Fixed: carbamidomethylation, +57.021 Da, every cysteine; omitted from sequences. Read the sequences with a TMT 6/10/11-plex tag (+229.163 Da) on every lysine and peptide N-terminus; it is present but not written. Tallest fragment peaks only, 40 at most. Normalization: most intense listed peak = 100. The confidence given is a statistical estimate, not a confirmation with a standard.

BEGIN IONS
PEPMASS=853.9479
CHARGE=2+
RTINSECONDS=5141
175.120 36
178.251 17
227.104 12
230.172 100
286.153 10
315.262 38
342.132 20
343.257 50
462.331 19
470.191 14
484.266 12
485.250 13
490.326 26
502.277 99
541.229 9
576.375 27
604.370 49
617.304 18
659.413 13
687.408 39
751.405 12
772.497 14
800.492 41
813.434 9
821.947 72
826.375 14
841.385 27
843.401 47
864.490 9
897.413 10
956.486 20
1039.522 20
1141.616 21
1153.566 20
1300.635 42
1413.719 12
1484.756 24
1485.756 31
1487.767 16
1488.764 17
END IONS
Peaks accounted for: 230.172 is cleaved tag | 502.277 is y4 | 821.947 is precursor-CH4SO^2+ | 343.257 is b1 | 604.370 is b3 | 843.401 is y7 | 1300.635 is y11-CH4SO | 800.492 is b5-CH4SO | 687.408 is b4-CH4SO | 315.262 is a1 | 175.120 is y1 | 576.375 is a3 | 490.326 is b2 | 1141.616 is b8-CH4SO | 1153.566 is y10-CH4SO | 342.132 is PED internal | 956.486 is y8 | 1039.522 is y9-CH4SO | 462.331 is a2 | 617.304 is y5 | 826.375 is y7-NH3 | 470.191 is PEDQ internal | 485.250 is y4-NH3 | 751.405 is b4 | 227.104 is PE internal | 484.266 is y4-H2O | 286.153 is y2-NH3 | 541.229 is PEDQA internal | 864.490 is b5
Peptide call: LFNM(+15.99)LPEDQAQR (99%)
Modifications: oxidation on M4 | Molecular formula: C71[13C]4H120N19[15N]O23S | Monoisotopic mass: 1705.8660 Da | Cleavages seen: 8 of 11 | From protein: HD superfamily metal-dependent phosphohydrolase (Dhaf_3216, B8G1I3) | Precursor neutral mass: 1705.881 Da | Order taken from the database: P6-E7, Q9-Q11

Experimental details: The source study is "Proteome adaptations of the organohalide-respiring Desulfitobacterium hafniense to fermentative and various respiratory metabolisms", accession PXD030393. Biological source: Desulfitobacterium hafniense DCB-2. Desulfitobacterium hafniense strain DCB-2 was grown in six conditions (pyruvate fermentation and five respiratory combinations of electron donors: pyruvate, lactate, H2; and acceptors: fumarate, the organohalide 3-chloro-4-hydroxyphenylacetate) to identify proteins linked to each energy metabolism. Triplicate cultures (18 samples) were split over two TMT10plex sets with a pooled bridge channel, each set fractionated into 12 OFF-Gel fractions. Sample conditions: strain: DCB-2; material: cells; extract: OFF-Gel peptide fraction; fraction: 01. Proteolysis: trypsin. Instrument and fragmentation method: Orbitrap Fusion Lumos, HCD.